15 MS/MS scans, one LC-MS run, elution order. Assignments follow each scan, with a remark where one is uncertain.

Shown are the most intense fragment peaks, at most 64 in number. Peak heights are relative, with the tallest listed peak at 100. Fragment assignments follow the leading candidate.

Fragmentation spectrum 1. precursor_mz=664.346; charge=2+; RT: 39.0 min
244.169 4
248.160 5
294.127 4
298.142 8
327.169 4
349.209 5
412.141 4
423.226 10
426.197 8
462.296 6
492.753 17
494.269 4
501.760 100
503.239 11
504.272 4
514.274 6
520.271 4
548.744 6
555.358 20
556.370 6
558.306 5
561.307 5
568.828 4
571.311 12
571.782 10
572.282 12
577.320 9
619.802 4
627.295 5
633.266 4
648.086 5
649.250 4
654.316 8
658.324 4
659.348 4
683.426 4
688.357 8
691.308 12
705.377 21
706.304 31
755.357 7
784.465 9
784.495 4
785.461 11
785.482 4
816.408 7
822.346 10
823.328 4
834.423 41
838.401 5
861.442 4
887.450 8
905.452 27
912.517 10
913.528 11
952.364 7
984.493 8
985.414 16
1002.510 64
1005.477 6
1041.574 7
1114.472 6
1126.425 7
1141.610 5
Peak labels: y9^2 at 501.76 | y9 at 1002.51 | y7 at 834.42 | y8 at 905.45 | y6 at 705.38 | y9-H2O^2 at 492.75 | b4 at 423.23 | y5 at 577.32 | internal PAE at 298.14 | y8-H2O at 887.45 | internal PAEQ at 426.20 | y6-NH3 at 688.36 | y9-H2O at 984.49 | y7-H2O at 816.41 | y4 at 462.30 | y10^2 at 558.31 | y3 at 349.21 | y2 at 248.16 | b5 at 494.27
Hits:
1. [Glu->pyro-Glu]-ETLPAEQDLTTK (prob. 75%)
Neutral mass: 1326.677 Da

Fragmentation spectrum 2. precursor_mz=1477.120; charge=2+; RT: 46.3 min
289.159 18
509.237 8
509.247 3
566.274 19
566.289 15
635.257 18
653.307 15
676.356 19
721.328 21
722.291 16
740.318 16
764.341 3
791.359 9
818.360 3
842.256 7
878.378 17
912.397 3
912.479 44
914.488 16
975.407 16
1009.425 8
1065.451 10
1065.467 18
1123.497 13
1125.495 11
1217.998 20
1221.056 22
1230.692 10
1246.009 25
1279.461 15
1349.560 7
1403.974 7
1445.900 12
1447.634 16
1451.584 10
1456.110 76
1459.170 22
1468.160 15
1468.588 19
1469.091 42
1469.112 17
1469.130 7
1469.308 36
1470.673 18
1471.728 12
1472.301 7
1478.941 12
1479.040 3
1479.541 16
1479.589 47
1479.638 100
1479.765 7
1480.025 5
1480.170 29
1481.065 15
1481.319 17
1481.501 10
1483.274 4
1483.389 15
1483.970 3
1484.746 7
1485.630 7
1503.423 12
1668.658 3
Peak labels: b16-H2O at 1479.59 | precursor-NH3^2 iso1 at 1469.09 | y28^2 at 1246.01 | y6 at 566.27 | precursor-NH3^2 at 1468.59 | y3 at 289.16 | y13 at 1065.47 | b9 at 878.38 | b16-H2O^2 at 740.32 | y7 at 653.31 | b10 at 1009.43 | y5 at 509.25 | b18 at 1668.66
Hits:
1. SGNFGGSRN[Deamidated]MGGPYGGGNYGPGGSGGSGGYGGR (prob. 55%)
2. SGN[Deamidated]FGGSRNMGGPYGGGNYGPGGSGGSGGYGGR (prob. 15%)
Positional isomers that this scan does not fully resolve.
Neutral mass: 2952.225 Da

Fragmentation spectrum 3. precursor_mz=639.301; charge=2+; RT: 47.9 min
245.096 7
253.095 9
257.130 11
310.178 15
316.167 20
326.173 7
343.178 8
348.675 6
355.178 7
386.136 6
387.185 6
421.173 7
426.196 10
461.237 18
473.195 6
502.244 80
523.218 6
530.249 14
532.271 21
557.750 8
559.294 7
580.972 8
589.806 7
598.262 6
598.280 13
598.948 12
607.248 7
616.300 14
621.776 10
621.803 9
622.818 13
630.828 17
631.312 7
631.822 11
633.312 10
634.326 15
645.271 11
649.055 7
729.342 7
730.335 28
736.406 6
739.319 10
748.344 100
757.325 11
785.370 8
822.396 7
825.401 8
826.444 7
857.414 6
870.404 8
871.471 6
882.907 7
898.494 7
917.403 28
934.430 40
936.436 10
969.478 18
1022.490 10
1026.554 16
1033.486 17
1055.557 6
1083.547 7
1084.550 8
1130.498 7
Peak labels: y7 at 748.34 | a4 at 502.24 | y8 at 934.43 | y7-H2O at 730.34 | y8-NH3 at 917.40 | y5 at 532.27 | a3 at 316.17 | y4 at 461.24 | y9 at 1033.49 | y6-NH3 at 616.30 | b4 at 530.25 | b5 at 645.27 | y6 at 633.31 | b2 at 245.10 | y10 at 1130.50 | y3-NH3 at 387.19
Hits:
1. FN[Ammonia-loss]VWDTAGQEK (prob. 75%)
Neutral mass: 1276.587 Da

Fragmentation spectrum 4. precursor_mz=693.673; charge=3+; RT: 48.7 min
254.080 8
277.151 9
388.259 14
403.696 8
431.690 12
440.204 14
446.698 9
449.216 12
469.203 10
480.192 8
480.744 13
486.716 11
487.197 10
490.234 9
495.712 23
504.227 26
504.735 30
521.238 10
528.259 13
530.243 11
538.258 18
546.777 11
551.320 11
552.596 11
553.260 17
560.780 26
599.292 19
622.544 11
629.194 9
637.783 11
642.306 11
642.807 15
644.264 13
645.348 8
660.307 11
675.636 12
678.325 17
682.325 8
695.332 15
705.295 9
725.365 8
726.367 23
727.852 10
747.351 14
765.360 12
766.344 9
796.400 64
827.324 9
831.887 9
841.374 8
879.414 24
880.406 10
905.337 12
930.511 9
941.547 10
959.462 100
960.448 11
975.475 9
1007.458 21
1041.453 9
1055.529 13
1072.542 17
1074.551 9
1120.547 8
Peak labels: y8 at 959.46 | y7 at 796.40 | b9^2 at 504.23 | b10^2 at 560.78 | b9-NH3^2 at 495.71 | b9 at 1007.46 | y9 at 1072.54 | b6 at 678.33 | b11^2 iso1 at 642.81 | b8^2 at 440.20 | y4 at 388.26 | b7-H2O at 747.35 | y9-NH3^2 at 528.26 | y9-NH3 at 1055.53 | b8-NH3^2 at 431.69 | b7 at 765.36 | b11^2 at 642.31 | b6-H2O at 660.31 | y5 at 551.32 | b10 at 1120.55 | y6 at 725.37 | internal AC[Propionamide]YA at 480.19
Hits:
1. [Delta:H(2)C(2)]-KDHGDVSNQLYAC[Propionamide]YAIGK (prob. 70%)
Neutral mass: 2077.997 Da

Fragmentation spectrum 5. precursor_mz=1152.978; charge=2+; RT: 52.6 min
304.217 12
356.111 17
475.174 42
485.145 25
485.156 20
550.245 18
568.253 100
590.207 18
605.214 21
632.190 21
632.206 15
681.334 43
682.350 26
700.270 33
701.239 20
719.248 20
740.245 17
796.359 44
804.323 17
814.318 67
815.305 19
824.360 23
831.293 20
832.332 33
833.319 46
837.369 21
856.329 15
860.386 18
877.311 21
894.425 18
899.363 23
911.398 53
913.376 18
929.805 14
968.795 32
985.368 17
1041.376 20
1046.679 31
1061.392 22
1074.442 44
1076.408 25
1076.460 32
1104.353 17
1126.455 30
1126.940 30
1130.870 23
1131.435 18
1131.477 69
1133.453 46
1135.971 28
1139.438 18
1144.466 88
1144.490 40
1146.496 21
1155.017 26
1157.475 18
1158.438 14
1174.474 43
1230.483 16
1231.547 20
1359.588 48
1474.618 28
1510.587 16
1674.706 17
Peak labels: y5 at 568.25 | precursor-NH3^2 at 1144.47 | y10 at 1131.48 | b7-H2O at 814.32 | y8 at 911.40 | y12 at 1359.59 | y7 at 796.36 | y9 at 1074.44 | y6 at 681.33 | b10 at 1174.47 | b7 at 832.33 | y15^2 at 837.37 | b6 at 719.25 | b4-H2O at 485.16 | b6-H2O at 701.24 | a7 at 804.32 | b3-H2O at 356.11 | b5 at 632.21
Hits:
1. EDEEESLNEVGYDDIGGC[Trioxidation]RK (prob. 75%)
Neutral mass: 2303.941 Da

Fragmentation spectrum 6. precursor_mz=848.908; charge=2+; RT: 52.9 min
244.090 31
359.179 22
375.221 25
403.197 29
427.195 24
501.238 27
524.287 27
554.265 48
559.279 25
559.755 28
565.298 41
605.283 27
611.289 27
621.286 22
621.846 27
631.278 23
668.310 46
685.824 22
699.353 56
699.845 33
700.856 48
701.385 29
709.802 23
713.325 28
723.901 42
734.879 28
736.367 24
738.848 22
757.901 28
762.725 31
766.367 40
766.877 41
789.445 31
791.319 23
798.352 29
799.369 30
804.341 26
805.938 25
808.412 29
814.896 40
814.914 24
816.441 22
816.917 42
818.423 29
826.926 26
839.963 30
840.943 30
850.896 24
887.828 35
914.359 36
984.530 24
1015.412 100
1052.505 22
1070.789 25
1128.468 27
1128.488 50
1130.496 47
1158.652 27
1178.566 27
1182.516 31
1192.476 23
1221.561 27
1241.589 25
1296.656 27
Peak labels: y9 at 1015.41 | y10 at 1128.49 | y8 at 914.36 | y14^2 at 799.37 | y11 at 1241.59 | y11^2 at 621.29
Hits:
1. VIN[Deamidated]QILTEM[Oxidation]DGMSTK (prob. 35%)
2. VINQ[Deamidated]ILTEM[Oxidation]DGMSTK (prob. 15%)
3. VINQ[Deamidated]ILTEMDGM[Oxidation]STK (prob. 10%)
Positional isomers that this scan does not fully resolve.
Neutral mass: 1695.801 Da

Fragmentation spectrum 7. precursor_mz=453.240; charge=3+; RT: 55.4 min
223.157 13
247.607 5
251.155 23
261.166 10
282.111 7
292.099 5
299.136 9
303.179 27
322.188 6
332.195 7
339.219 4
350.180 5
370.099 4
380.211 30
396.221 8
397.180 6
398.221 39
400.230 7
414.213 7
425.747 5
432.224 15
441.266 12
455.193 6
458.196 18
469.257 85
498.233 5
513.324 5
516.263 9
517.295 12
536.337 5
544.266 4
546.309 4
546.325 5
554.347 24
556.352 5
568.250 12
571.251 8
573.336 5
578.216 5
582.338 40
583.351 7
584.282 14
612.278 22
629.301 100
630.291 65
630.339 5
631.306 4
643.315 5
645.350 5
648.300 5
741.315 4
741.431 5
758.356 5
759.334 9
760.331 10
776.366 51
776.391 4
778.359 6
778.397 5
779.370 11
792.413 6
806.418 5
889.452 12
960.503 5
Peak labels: y5 at 629.30 | b4 at 469.26 | y6 at 776.37 | b5 at 582.34 | b3 at 398.22 | b3-H2O at 380.21 | y2 at 303.18 | a5 at 554.35 | b2 at 251.16 | y5-NH3 at 612.28 | y3 at 432.22 | a2 at 223.16 | y7 at 889.45 | a4 at 441.27 | y6-NH3 at 759.33 | y3-H2O at 414.21 | internal NT[Dehydrated]EQ at 455.19 | y8 at 960.50 | y6-H2O at 758.36 | y4-NH3 at 498.23
Hits:
1. HIFALFNT[Dehydrated]EQR (prob. 80%)
2. HIFALFNTE[Dehydrated]QR (prob. 5%)
Positional isomers that this scan does not fully resolve.
Neutral mass: 1356.698 Da

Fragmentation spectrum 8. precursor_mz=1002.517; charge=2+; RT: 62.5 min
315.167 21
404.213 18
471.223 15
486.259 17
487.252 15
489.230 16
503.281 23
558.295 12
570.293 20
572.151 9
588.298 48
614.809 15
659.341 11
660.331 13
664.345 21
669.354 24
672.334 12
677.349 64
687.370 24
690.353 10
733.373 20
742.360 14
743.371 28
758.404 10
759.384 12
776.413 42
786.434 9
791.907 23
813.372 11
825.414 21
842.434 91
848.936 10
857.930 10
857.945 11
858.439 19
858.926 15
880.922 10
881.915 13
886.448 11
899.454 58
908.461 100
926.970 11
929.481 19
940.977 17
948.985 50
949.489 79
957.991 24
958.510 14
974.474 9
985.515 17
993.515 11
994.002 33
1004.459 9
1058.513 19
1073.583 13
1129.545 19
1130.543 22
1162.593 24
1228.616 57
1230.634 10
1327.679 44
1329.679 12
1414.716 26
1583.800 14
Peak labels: b18^2 at 908.46 | b8 at 842.43 | b19-NH3^2 at 949.49 | y7 at 677.35 | b18-H2O^2 at 899.45 | b12 at 1228.62 | b19-H2O^2 at 948.99 | b13 at 1327.68 | y8 at 776.41 | precursor-NH3^2 at 994.00 | b7 at 743.37 | b14 at 1414.72 | y12 at 1162.59 | b19^2 at 957.99 | y5 at 503.28 | b16-H2O^2 at 791.91 | b11 iso1 at 1130.54 | b13^2 at 664.35 | internal VNT at 315.17 | b8-NH3 at 825.41 | b10 at 1058.51 | b11 at 1129.55 | b9 at 929.48 | b17^2 iso1 at 858.44 | y4 at 404.21 | y5-NH3 at 486.26 | b4 at 487.25 | b12^2 at 614.81 | b16-NH3 at 1583.80 | y8-NH3 at 759.38 | b5 at 558.30 | b6 at 672.33 | y7-H2O at 659.34 | precursor-H2O^2 at 993.52 | y8-H2O at 758.40 | b17^2 at 857.93 | b17-H2O^2 at 848.94
Hits:
1. TKEQANAVSEAVVSSVNTVA (prob. 99%)
Bonds covered: 16 of 19
Protein match: Gamma-synuclein (SNCG, O76070)
Neutral mass: 2003.019 Da

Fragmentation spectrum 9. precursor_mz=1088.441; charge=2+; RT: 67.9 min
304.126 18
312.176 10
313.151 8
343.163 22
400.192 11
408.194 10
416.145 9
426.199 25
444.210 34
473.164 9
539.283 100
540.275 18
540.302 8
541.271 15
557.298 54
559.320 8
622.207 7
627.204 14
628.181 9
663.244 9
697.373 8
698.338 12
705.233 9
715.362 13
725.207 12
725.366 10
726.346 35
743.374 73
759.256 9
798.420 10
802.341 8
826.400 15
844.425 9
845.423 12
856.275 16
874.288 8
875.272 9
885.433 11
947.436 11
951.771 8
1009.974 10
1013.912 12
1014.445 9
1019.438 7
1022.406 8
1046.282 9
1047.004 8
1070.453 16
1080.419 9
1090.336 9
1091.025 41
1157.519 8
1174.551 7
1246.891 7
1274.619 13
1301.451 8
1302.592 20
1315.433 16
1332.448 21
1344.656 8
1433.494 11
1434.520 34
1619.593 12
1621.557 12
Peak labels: b5-H2O at 539.28 | b6 at 743.37 | b5 at 557.30 | b6-NH3 at 726.35 | b4 at 444.21 | b4-H2O at 426.20 | b3 at 343.16 | y13 at 1332.45 | b11 at 1302.59 | y3 at 304.13 | b5-NH3 at 540.28 | y13-NH3 at 1315.43 | y9-H2O at 856.28 | b7-H2O at 826.40 | y7-NH3 at 627.20 | y15 at 1619.59 | y14 at 1433.49 | b6-H2O at 725.37 | b7 at 844.43 | y4-NH3 at 416.15 | y5-NH3 at 473.16 | y8 at 759.26 | y9 at 874.29 | b10-NH3 at 1157.52 | b10 at 1174.55
Hits:
1. DNLTLWTSDQQDDD[Dehydrated]GGEGNN (prob. 25%)
2. DNLTLWTSDQQDD[Dehydrated]DGGEGNN (prob. 5%)
Positional isomers that this scan does not fully resolve.
Neutral mass: 2174.867 Da

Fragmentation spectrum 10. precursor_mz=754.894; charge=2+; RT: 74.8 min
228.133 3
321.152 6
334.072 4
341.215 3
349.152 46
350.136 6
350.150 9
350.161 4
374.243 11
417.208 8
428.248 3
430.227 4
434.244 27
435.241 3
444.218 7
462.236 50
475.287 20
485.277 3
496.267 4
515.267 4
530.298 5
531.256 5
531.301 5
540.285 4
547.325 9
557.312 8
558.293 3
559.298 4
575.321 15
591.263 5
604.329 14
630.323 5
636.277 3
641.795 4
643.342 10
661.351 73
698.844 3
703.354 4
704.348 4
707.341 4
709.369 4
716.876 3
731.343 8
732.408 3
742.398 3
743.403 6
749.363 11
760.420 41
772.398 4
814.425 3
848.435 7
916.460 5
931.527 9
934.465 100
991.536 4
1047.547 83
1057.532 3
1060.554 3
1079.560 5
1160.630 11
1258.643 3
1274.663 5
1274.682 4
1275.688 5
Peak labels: y9 at 934.47 | y10 at 1047.55 | y7 at 661.35 | b4 at 462.24 | b3 at 349.15 | y8 at 760.42 | y5 at 475.29 | b5 at 575.32 | y6 at 604.33 | y11 at 1160.63 | b6 at 749.36 | y4 at 374.24 | y7-H2O at 643.34 | a5 at 547.33 | b5-H2O at 557.31 | b6-H2O at 731.34 | b4-H2O at 444.22 | b7 at 848.44 | a3 at 321.15 | y8-NH3 at 743.40 | y9-H2O at 916.46 | y12 iso1 at 1275.69 | y12 at 1274.68 | y10-H2O^2 at 515.27 | y8-H2O at 742.40 | internal NI at 228.13 | b5-NH3 at 558.29
Hits:
1. SFNILC[Propionamide]VGETGIGK (prob. 99%)
Bonds covered: 9 of 13
Protein match: Septin-8 (SEPTIN8, Q92599)
Neutral mass: 1507.773 Da

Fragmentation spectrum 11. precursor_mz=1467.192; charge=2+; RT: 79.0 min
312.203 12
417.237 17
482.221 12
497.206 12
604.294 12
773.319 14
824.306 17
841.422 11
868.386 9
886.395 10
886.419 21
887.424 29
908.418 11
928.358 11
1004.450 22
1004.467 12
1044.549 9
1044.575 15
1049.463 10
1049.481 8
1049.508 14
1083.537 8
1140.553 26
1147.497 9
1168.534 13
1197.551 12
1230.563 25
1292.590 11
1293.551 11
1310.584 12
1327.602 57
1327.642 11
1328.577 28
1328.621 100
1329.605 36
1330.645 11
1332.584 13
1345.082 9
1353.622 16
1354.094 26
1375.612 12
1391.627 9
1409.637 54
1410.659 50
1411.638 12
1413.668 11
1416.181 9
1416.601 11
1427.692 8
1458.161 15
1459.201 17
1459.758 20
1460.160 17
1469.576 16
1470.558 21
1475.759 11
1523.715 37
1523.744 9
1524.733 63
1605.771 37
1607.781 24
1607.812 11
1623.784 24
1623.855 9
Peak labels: no ion series assigned
Hits: unidentified
Neutral mass: 2932.369 Da

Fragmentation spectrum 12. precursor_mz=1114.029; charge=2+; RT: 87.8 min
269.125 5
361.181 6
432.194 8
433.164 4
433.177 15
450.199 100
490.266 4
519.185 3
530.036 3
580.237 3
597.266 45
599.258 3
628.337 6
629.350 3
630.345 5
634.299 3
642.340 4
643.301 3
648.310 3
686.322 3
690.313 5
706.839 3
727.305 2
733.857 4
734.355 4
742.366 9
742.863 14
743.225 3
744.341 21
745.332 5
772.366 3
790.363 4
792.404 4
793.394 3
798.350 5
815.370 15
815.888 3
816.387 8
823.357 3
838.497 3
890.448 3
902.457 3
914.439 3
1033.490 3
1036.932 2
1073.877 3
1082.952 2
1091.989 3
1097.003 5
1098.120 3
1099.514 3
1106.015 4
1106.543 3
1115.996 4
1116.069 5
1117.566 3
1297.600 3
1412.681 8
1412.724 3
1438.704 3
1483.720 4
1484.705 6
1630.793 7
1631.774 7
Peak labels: y4 at 450.20 | y5 at 597.27 | y6 at 744.34 | y4-NH3 at 433.18 | y7 at 815.37 | b14^2 iso1 at 742.86 | b14^2 at 742.37 | b13 at 1412.68 | b15 at 1630.79 | internal PNG at 269.13 | y7-NH3 at 798.35 | b4 at 490.27 | b14 at 1483.72 | b14-NH3^2 iso1 at 734.36 | b14-NH3^2 at 733.86 | y10 at 1099.51 | y5-NH3 at 580.24 | b13^2 at 706.84 | b15^2 at 815.89 | b12-H2O^2 at 648.31 | y8 at 914.44 | y6-NH3 at 727.31
Hits:
1. QTFIGHESDINAVAFFPNGY (prob. 90%)
Bonds covered: 7 of 19
Protein match: Guanine nucleotide-binding protein G(I)/G(S)/G(T) subunit beta-2 (GNB2, P62879)
Neutral mass: 2226.043 Da

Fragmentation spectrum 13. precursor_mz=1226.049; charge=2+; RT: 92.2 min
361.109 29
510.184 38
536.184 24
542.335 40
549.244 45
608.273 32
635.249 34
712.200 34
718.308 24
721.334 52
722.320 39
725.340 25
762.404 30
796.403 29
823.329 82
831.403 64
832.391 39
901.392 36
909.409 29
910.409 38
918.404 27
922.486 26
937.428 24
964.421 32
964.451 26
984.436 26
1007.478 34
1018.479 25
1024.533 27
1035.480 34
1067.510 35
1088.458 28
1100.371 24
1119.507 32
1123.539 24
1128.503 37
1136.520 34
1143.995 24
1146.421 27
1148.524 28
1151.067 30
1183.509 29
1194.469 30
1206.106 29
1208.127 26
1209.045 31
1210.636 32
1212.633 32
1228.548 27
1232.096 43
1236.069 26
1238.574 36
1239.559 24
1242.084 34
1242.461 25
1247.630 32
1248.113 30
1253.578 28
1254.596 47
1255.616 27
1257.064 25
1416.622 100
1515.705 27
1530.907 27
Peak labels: y12 at 1416.62 | b7 at 823.33 | y6 at 721.33 | y4 at 549.24 | b10 at 1136.52 | internal PC[Trioxidation]C[Propionamide]IV at 635.25 | b9 at 1035.48 | y8 at 964.42 | b8-H2O at 918.40 | y10 at 1228.55 | y13 at 1515.71 | internal PC[Trioxidation]C[Propionamide]I at 536.18
Hits:
1. LVTSPC[Trioxidation]C[Propionamide]IVTSTYGWTANMER (prob. 35%)
Neutral mass: 2450.083 Da

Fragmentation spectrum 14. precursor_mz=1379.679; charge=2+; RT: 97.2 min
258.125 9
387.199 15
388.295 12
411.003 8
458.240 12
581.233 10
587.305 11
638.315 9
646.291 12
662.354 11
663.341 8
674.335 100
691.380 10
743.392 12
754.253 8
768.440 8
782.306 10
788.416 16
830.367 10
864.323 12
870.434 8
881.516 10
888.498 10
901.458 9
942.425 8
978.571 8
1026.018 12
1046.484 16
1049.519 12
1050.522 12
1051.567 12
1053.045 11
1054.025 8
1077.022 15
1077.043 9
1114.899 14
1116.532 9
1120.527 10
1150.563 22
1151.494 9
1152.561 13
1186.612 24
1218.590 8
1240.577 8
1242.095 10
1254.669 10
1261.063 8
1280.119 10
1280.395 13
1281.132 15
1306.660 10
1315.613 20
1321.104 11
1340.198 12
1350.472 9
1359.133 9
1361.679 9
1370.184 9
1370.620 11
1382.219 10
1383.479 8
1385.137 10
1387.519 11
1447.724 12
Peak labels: y6 at 674.34 | b13 at 1315.61 | b10 at 1046.48 | b3 at 387.20 | b4 at 458.24 | b5-H2O at 587.31
Hits:
1. SIWAFGPDATGPN[Deamidated]ILVDDTLPSEVDK (prob. 25%)
2. SIWAFGPDATGPNILVDDTLPSEVDK selected as M+1 (prob. 15%)
Deamidation and a 13C precursor both add about 1 Da.
Neutral mass: 2757.343 Da

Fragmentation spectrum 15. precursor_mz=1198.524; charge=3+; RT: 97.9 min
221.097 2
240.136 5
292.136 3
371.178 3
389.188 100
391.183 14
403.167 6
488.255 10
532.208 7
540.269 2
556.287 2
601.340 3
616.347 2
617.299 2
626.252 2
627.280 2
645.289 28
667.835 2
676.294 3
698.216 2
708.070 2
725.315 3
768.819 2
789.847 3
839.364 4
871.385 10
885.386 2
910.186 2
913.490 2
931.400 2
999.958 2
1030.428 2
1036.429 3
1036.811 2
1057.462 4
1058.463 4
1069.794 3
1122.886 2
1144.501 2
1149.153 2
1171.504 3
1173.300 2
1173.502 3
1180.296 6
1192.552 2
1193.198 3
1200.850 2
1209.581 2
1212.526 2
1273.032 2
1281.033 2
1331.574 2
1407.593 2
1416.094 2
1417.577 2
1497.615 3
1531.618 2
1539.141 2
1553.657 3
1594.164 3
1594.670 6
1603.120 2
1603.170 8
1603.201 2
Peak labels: y4 at 389.19 | b5 at 645.29 | b7 at 871.39 | y5 at 488.26 | b4 at 532.21 | b3 at 403.17 | internal PAA at 240.14 | b8 iso1 at 1058.46 | b8 at 1057.46 | b9 at 1171.50 | y3 at 292.14 | y6 at 601.34 | y4-H2O at 371.18 | a5 at 617.30 | y2 at 221.10 | b5-H2O at 627.28
Hits:
1. C[Propionamide]VEELPEWNFDGSSTLQSEGSNSDM[Oxidation]YLVPAAM (prob. 90%)
Bonds covered: 11 of 31
Protein match: Glutamine synthetase (GLUL, P15104)
Neutral mass: 3592.550 Da

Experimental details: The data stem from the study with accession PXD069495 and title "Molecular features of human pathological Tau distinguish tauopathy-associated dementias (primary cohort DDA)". Species sampled: Homo sapiens. The peptides come from proteins digested with trypsin. For these measurements the instrument was timsTOF Pro.